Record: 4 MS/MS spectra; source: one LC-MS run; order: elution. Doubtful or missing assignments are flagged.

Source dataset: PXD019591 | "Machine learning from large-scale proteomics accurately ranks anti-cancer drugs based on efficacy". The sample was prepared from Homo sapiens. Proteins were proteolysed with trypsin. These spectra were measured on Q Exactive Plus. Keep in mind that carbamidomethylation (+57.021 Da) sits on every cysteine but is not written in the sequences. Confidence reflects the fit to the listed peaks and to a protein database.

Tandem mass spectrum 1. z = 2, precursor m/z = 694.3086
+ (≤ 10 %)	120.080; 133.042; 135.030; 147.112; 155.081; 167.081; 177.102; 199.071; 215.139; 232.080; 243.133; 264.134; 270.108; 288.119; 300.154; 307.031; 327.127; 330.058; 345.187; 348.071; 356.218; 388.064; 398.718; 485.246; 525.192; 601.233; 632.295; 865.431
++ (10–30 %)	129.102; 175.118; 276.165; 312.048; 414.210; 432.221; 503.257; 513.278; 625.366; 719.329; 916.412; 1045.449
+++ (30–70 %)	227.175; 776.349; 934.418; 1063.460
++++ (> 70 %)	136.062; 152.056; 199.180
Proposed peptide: LLEGTGSEASS[+79.9663]TR (fairly confident, 85%); or LLEGTGSEAS[+79.9663]STR (doubtful, 10%)
Positional isomers that this scan does not fully resolve.
Taxon: Homo sapiens; Residues the ladder does not order: G4-E8, A9-S11
Fragment annotation for the leading candidate: 175.118 y1, 199.180 a2, 215.139 internal LE-CO, 227.175 b2, 243.133 internal LE, 270.108 internal EGT-H2O, 276.165 y2, 288.119 internal EGT, 300.154 internal LEG, 345.187 y3-H3PO4, 356.218 b3, 432.221 y4-H3PO4, 503.257 y5-H3PO4, 601.233 y5, 632.295 y6-H3PO4, 719.329 y7-H3PO4, 776.349 y8-H3PO4, 934.418 y10-H3PO4, 1063.460 y11-H3PO4

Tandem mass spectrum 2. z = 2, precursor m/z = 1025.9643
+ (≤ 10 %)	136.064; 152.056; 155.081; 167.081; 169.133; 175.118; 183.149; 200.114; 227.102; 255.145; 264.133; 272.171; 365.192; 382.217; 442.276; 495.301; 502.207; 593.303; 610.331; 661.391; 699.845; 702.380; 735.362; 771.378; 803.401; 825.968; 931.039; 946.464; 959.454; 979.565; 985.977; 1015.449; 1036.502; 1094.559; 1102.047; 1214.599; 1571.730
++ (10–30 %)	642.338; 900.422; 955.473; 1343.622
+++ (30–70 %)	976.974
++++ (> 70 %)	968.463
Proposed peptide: not identified

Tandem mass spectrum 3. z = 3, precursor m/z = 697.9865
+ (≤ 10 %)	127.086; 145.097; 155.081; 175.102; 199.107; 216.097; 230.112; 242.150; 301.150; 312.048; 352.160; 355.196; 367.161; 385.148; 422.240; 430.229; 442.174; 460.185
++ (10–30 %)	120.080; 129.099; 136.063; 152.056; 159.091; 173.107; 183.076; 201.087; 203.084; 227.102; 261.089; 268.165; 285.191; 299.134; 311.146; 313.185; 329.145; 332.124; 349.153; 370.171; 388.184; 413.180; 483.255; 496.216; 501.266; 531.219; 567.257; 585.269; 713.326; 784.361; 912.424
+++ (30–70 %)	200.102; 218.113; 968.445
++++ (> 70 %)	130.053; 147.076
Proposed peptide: unidentified

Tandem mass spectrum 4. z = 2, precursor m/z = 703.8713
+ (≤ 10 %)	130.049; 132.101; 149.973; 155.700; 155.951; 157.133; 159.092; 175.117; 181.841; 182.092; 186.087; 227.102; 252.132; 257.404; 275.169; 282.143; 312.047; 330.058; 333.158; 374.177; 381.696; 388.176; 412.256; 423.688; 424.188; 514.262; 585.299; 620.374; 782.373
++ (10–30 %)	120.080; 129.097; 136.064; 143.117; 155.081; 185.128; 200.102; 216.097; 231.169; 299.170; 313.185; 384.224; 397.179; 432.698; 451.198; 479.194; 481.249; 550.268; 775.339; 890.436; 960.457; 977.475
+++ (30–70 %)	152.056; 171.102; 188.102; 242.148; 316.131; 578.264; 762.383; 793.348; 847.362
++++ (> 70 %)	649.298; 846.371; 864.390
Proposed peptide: unassigned